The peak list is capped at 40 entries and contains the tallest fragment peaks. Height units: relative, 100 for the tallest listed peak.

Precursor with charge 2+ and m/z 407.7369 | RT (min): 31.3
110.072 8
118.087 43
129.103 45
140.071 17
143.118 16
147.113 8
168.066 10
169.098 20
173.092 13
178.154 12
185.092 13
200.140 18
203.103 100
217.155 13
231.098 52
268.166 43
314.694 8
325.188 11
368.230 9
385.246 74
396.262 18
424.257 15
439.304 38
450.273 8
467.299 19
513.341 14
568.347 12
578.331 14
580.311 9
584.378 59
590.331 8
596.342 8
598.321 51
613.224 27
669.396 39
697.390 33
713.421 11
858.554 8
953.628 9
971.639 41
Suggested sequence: TEAKPAVV
Assignment confidence: 0.99
Next best: none
Modified residues: none
Matched intensity: 62%
Bonds covered: 6 of 7
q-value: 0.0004
Source protein: Interleukin enhancer-binding factor 3 (ILF3, Q12906)
Species: Homo sapiens
Observed mass: 813.459 Da
Residues the ladder does not order: P5-A6
Matched peaks: 118.087 = y1, 169.098 = internal PA, 200.140 = internal AK, 203.103 = a2, 217.155 = y2, 231.098 = b2, 268.166 = internal PAV, 368.230 = internal AKPA, 385.246 = y4, 396.262 = internal KPAV, 513.341 = y5, 580.311 = b6-H2O, 584.378 = y6, 598.321 = b6, 669.396 = a7, 697.390 = b7, 713.421 = y7

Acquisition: Organism of origin: Homo sapiens. Conditions of this sample: strain: ECN90 beta-cell line; material: pancreatic beta cells; treatment: interferon-alpha; fraction: even HPLC fractions pool. Digestion protocol: none (no protease). Mass spectrometer used: Q Exactive HF.